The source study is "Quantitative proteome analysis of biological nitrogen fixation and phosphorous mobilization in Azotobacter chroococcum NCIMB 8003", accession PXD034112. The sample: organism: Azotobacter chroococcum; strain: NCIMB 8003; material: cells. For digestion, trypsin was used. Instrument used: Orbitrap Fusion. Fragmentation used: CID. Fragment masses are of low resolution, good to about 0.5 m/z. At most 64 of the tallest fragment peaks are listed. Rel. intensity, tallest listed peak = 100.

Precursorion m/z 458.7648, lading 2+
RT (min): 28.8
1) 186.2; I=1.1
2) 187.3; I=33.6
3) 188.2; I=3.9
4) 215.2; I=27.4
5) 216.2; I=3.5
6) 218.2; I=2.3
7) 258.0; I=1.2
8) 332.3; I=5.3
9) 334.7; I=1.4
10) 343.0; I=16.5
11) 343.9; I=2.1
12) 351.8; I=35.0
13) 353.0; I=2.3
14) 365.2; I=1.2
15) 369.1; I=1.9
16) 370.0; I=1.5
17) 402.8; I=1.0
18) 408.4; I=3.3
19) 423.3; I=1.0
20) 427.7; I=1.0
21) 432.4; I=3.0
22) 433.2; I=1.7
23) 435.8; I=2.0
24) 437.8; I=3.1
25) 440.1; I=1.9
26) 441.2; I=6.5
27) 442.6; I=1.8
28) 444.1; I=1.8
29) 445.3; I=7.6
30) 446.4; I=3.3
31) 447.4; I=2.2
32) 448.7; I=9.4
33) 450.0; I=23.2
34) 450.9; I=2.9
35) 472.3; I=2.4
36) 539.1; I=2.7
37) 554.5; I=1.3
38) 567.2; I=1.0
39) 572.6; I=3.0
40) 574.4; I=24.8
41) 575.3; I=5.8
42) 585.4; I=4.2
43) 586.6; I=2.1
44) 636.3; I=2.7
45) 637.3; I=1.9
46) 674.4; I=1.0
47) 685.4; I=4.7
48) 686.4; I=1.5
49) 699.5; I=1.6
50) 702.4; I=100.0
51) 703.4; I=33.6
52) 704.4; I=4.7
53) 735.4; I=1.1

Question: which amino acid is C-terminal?
K, that is, lysine.

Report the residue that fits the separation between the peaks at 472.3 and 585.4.
Peak-to-peak difference 113.1; matches leucine or isoleucine (L/I), residue mass 113.1.

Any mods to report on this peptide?
None to report.

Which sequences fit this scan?
TLQELNAK, confident, 99%

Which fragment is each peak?
187.3: a2+, 215.2: b2+, 218.2: y2+, 332.3: y3+, 343.0: y6-H2O++, 351.8: y6++, 408.4: y7++, 445.3: y4+, 450.0: p-H2O++, 472.3: b4+, 574.4: y5+, 575.3: y5+ isotope, 585.4: b5+, 586.6: b5+ isotope, 685.4: y6-NH3+, 686.4: y6-NH3+ isotope, 702.4: y6+, 703.4: y6+ isotope

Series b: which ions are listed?
b2, b4 and b5.

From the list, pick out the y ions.
y2, y3, y4, y5, y6 and y7.